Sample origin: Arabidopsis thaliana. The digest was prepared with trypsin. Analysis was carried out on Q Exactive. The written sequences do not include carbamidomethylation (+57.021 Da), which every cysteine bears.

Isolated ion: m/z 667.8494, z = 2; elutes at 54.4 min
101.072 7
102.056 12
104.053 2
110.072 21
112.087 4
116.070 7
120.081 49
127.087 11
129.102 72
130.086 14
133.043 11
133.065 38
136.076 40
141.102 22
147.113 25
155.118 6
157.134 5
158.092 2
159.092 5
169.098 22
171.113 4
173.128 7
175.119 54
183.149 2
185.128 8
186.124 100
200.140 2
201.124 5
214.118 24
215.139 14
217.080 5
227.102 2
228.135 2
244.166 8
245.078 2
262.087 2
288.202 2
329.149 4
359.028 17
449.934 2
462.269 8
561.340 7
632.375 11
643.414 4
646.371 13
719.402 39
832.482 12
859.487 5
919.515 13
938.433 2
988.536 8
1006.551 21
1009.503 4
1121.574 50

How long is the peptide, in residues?
Its length is 13 residues.

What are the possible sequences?
NVDSSLSAVSSLR
Est. probability: 0.99

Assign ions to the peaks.
Imm-R-NH3 at 112.087, y1-NH3 at 158.092, AV internal at 171.113, SL-CO internal at 173.128, y1 at 175.119, a2 at 186.124, SL internal at 201.124, b2 at 214.118, y2 at 288.202, b3 at 329.149, y4 at 462.269, y5 at 561.340, y6 at 632.375, y7 at 719.402, y8 at 832.482, y9 at 919.515, y10-H2O at 988.536, y10 at 1006.551, y11 at 1121.574